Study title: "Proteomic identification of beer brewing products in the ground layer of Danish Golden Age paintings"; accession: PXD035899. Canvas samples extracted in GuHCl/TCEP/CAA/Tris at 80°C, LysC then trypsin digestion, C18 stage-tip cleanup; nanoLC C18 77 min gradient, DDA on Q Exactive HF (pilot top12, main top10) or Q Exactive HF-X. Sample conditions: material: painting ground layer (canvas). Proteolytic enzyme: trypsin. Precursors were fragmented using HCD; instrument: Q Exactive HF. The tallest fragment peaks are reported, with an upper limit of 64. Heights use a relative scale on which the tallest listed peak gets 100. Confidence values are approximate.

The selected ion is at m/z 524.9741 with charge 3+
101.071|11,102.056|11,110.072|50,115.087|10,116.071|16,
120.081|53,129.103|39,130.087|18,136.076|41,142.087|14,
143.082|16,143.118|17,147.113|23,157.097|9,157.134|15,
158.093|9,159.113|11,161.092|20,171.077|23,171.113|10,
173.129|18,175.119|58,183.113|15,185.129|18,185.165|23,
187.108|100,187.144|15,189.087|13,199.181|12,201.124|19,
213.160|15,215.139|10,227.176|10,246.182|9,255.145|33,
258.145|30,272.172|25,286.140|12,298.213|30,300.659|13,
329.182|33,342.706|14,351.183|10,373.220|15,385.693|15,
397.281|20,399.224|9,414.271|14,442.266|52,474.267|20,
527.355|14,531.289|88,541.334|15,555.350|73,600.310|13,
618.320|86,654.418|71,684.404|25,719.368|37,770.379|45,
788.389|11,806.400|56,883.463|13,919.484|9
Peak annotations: y5 (531.289), y6 (618.320), b5 (555.350), b6 (654.418), y1 (175.119), y8 (806.400), b4 (442.266), y7 (719.368), b3 (329.182), y2-NH3 (255.145), int AII (298.213), b2 (258.145), y2 (272.172), int ST-H2O (171.077), int IV-CO (185.165), int AIIV (397.281), int ST-CO (161.092), y4 (474.267), int LS (201.124), int AI (185.129), int LS-CO (173.129), y3 (373.220), int IV (213.160), int LS-H2O (183.113), int AI-CO (157.134), a5 (527.355), a4 (414.271), y6-H2O (600.310), int ST (189.087), y6-H2O^2 (300.659), int II-CO (199.181), y8-H2O (788.389), y7-H2O^2 (351.183), int II (227.176), y1-NH3 (158.093), y9 (919.484)
Leading candidate: AK(+58.01)AIIVLSTSGTTPR
Estimated confidence: 0.70
Other contenders: none of these (prob. 0.30)